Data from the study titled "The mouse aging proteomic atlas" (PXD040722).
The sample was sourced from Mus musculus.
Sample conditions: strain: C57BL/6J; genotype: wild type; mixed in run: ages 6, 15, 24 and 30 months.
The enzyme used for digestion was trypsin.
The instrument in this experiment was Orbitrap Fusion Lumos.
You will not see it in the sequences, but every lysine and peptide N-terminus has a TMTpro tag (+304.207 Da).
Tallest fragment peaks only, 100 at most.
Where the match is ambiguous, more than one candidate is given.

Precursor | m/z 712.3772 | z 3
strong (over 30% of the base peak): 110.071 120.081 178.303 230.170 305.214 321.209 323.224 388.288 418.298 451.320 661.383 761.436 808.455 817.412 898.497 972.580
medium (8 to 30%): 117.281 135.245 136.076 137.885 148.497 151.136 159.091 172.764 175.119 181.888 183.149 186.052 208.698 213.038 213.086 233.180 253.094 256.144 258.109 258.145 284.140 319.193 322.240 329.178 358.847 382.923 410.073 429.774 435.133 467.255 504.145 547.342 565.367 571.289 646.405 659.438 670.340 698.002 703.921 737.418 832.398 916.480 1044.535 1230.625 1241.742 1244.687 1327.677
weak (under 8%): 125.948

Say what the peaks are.
110.07 -> imm. H | 120.08 -> imm. F | 159.09 -> imm. W | 175.12 -> y1 | 305.21 -> intact tag | 418.30 -> b1 | 547.34 -> b2 | 661.38 -> b3 | 670.34 -> y5 | 808.46 -> b4 | 817.41 -> y6 | 916.48 -> y7 | 1044.54 -> y8 | 1230.63 -> y9 | 1327.68 -> y10

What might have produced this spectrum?
IENFPWQVFFNHPR, secure

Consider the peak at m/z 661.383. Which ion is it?
The peak at m/z 661.383 belongs to b3, i.e. the first 3 residues (IEN), charge 1+.

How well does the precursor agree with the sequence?
The calculated m/z comes out at 712.3764, for an error of +1.1 ppm.